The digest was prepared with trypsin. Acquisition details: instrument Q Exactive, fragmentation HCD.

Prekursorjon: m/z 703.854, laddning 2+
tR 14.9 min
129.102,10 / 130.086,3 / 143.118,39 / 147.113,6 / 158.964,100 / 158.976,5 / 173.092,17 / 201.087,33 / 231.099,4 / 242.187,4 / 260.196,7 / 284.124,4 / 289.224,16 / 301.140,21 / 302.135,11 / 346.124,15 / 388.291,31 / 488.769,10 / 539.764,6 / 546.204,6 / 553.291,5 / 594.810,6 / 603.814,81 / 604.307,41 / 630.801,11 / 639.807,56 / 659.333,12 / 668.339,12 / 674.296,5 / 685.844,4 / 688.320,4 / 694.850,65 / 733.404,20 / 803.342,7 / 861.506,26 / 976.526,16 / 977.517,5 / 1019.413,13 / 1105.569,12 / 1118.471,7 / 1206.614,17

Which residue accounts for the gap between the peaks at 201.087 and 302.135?
A gap of 101.048 fits threonine (T), residue mass 101.048.

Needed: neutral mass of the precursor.
It is 1405.693 Da, since (m/z − 1.00728) × 2 gives that value.

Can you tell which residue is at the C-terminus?
The residue is lysine (K).

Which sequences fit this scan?
AETEDKESEVK[Methyl]K, highly likely, 90%

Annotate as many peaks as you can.
mz,ion
129.10,y1-H2O
130.09,y1-NH3
147.11,y1
173.09,a2
201.09,b2
231.10,internal ET
242.19,internal VK[Methyl]
284.12,b3-H2O
289.22,y2
302.14,b3
346.12,internal TED
388.29,y3
488.77,y8++
546.20,b5
553.29,y9++
594.81,y10-H2O++
603.81,y10++
630.80,b11++
659.33,y11-H2O++
668.34,y11++
674.30,b6
694.85,precursor-H2O++
733.40,y6
803.34,b7
861.51,y7
976.53,y8
1019.41,b9
1105.57,y9
1118.47,b10
1206.61,y10

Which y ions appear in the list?
y1, y2, y3, y6, y7, y8, y9, y10 and y11.

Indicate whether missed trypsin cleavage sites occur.
Missed cleavages: 1; C-terminal to K6.